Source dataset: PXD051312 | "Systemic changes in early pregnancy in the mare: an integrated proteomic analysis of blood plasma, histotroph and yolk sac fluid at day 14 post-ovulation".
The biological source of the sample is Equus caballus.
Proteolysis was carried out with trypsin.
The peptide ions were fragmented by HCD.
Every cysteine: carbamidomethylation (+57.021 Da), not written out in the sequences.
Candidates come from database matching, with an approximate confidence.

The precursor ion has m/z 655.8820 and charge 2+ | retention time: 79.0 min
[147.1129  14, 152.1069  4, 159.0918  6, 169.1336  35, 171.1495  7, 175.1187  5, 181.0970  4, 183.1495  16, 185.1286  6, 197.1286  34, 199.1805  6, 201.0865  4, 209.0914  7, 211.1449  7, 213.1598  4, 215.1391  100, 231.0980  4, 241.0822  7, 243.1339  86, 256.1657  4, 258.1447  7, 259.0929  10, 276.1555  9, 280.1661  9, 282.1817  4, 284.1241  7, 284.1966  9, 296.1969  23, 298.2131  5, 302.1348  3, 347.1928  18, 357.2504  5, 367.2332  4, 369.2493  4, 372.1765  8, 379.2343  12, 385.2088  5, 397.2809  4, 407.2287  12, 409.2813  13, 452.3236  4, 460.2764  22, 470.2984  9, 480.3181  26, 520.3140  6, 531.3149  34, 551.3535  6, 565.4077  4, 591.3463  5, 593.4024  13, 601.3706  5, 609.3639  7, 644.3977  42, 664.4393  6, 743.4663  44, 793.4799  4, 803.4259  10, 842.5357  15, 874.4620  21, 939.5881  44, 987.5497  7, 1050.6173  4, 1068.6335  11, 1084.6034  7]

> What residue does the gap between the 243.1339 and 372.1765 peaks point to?
They sit 129.0426 apart, and that matches glutamate (E) (residue mass 129.0426).

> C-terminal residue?
That is lysine (K).

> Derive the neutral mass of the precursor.
The neutral mass is 1309.749 Da, from (m/z − 1.00728) × 2.

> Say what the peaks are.
147.11	y(1) +K
276.16	y(2) +E
347.19	y(3) +A
460.28	y(4) +L
531.31	y(5) +A
644.40	y(6) +L
743.47	y(7) +V
842.54	y(8) +V
939.59	y(9) +P
470.30	y(9) 2+
1068.63	y(10) +E
243.13	b(2) +LE
372.18	b(3) +E
258.14	y(2)-H2O
1050.62	y(10)-H2O
215.14	a(2)
169.13	PV-CO internal
185.13	LA internal
197.13	PV internal
201.09	AE internal
213.16	VL internal
231.10	EE-CO internal
241.08	EE-H2O internal
256.17	ALA internal
259.09	EE internal
284.20	VLA internal
296.20	PVV internal
298.21	LAL internal
369.25	LALA internal
385.21	ALAE internal
397.28	VLAL internal
409.28	PVVL internal
480.32	PVVLA internal
593.40	PVVLAL internal

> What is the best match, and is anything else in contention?
1. LEEPVVLALAEK	99%

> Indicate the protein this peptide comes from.
Aldo-keto reductase family 1 member A1 (AKR1A1, K9K2L1), residues 228 to 239 (other genes whose proteins hold it: 1).